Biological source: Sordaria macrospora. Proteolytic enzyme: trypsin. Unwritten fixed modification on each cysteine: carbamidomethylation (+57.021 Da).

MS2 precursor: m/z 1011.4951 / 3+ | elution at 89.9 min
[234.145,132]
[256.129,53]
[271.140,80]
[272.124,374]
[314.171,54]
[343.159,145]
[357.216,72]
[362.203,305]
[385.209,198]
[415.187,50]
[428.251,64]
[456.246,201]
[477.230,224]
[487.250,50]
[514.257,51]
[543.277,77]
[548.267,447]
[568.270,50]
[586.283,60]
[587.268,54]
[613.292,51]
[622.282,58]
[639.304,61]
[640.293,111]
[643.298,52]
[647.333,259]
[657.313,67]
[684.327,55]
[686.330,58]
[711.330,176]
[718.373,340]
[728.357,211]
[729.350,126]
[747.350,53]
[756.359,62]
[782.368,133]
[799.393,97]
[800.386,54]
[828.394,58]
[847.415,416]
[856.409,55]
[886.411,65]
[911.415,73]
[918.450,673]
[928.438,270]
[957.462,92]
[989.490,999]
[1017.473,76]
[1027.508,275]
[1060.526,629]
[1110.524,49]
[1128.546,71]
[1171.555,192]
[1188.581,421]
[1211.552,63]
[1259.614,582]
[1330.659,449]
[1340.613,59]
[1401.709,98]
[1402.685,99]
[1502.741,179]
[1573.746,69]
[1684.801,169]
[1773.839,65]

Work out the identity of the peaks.
y2: 234.145
int AAQ: 271.140
b3: 272.124
int AEI: 314.171
int AAAE: 343.159
a4: 357.216
y4: 362.203
b4: 385.209
a5: 428.251
b5: 456.246
y5: 477.230
b6: 543.277
y6: 548.267
y13-NH3(2+): 586.283
b7-H2O: 639.304
b7-NH3: 640.293
y7: 647.333
b8-NH3: 711.330
y8: 718.373
b8: 728.357
b9-NH3: 782.368
b9: 799.393
y9: 847.415
b10-NH3: 911.415
y10: 918.450
b10: 928.438
y11: 989.490
b11: 1027.508
y12: 1060.526
b12: 1128.546
y13-NH3: 1171.555
y13: 1188.581
y14: 1259.614
y15: 1330.659
y17: 1502.741
b18-H2O: 1684.801
b19: 1773.839

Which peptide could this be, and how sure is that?
AAEIASNAAEVTTETATAAAQAAAEAVAN(+0.98)GASK
Est. probability: 99%
Other contenders: none close

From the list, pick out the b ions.
b3, b4, b5, b6, b8, b9, b10, b11, b12 and b19.

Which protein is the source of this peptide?
thioredoxin-dependent peroxiredoxin (SMACR_05546, A0A8S8ZXN1), residues 43 to 75.